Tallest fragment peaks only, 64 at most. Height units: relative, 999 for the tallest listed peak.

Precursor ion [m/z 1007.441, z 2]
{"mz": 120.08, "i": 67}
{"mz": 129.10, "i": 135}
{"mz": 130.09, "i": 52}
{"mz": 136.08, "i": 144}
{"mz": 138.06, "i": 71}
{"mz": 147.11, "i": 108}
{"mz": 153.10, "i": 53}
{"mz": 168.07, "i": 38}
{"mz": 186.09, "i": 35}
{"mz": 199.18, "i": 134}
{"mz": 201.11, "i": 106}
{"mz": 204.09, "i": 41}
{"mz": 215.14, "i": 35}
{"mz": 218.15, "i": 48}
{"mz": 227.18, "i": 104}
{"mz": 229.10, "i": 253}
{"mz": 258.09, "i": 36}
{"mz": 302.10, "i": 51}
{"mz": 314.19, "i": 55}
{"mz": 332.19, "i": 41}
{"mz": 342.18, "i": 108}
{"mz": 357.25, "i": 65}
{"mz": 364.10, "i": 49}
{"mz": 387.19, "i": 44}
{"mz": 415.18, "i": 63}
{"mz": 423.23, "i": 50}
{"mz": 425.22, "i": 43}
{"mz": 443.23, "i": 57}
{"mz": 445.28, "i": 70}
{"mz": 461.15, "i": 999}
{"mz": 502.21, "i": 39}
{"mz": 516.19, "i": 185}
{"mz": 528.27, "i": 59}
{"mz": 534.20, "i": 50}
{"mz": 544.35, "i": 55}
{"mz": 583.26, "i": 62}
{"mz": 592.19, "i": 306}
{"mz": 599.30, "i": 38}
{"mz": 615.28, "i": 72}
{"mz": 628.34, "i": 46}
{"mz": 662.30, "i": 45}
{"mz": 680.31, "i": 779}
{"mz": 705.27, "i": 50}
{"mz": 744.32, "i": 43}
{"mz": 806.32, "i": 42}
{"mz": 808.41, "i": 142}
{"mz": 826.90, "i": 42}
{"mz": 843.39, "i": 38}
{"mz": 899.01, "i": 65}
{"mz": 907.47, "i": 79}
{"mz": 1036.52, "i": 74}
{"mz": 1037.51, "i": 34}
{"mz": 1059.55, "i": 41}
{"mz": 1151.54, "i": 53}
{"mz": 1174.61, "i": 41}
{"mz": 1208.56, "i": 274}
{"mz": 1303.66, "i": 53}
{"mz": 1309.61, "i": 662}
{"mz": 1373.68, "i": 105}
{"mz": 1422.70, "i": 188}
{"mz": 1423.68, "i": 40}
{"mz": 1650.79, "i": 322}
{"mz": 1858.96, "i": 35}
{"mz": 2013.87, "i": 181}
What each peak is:
- 147.11: y1 +K
- 423.23: y3 +FE
- 583.26: y4 +C[+57.0215]
- 680.31: y5 +P
- 808.41: y6 +K
- 907.47: y7 +V
- 1036.52: y8 +E
- 1151.54: y9 +D
- 1208.56: y10 +G
- 1309.61: y11 +T
- 1422.70: y12 +I
- 1650.79: y14 +PM
- 364.10: b3 +C[+39.9949]GY
- 461.15: b4 +P
- 592.19: b5 +M
- 705.27: b6 +I
- 806.32: b7 +T
- 129.10: y1-H2O
- 130.09: y1-NH3
- 662.30: y5-H2O
- 201.11: PM-CO internal
- 215.14: IT internal
- 229.10: PM internal
- 258.09: PC[+57.0215] internal
- 302.10: GDE internal
- 342.18: PMI internal
- 387.19: ITGD internal
- 443.23: PMIT internal
- 534.20: PC[+57.0215]FE internal
- 615.28: PMITGD internal
- 120.08: immonium F
- 136.08: immonium Y
Likeliest peptide: C[+39.9949]GYPMITGDEVKPC[+57.0215]FEK (confidence 70%) / something else (confidence 30%)
Precursor neutral mass: 2012.867 Da

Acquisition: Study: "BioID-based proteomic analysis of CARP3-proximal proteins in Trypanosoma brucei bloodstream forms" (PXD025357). Taxonomy: Trypanosoma brucei. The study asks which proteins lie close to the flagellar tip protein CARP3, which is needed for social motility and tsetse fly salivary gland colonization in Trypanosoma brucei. Enzyme: trypsin. The experiment used Q Exactive as its mass spectrometer. The software merged each recognised isotope cluster into one peak at charge 1.